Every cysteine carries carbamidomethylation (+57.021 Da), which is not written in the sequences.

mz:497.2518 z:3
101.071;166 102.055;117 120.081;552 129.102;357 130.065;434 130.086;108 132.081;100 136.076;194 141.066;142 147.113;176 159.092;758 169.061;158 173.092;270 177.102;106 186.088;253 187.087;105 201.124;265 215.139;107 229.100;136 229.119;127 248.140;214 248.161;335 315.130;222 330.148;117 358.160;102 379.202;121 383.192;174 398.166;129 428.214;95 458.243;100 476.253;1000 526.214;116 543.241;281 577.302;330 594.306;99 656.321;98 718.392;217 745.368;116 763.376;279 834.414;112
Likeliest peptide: ANELDIAWTPMTK (very strong, 99%)
Modified residues: none
Elemental formula: C66H104N16O21S
Theoretical neutral mass: 1488.7283 Da
Intensity explained: 66%
Cleavages seen: 11 of 12
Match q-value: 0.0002
Observed mass: 1488.734 Da
Assignments:
102.055: immonium E
129.102: y(1)-H2O
130.086: y(1)-NH3
147.113: y(1)
159.092: immonium W
169.061: b(2)-NH3
186.088: b(2)
201.124: internal LD-CO
229.100: internal PM
229.119: internal LD
248.161: y(2)
315.130: b(3)
330.148: internal TPM
358.160: internal ELD
379.202: y(3)
428.214: b(4)
458.243: y(4)-H2O
476.253: y(4)
526.214: b(5)-NH3
543.241: b(5)
577.302: y(5)
656.321: b(6)
745.368: y(6)-H2O
763.376: y(6)
834.414: y(7)

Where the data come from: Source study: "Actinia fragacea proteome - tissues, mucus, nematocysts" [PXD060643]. Origin (species): Actinia fragacea. SDT lysis with sonication (tissues homogenised), FASP with trypsin digestion, C18 desalting; nano-LC-MS/MS on PepMap C18 column, Q Exactive HF, positive mode, data-dependent top-15 acquisition. Recorded for this sample: extract: SDT buffer protein extract, trypsin digest. enzyme=trypsin. Instrument and fragmentation method: Q Exactive HF, HCD.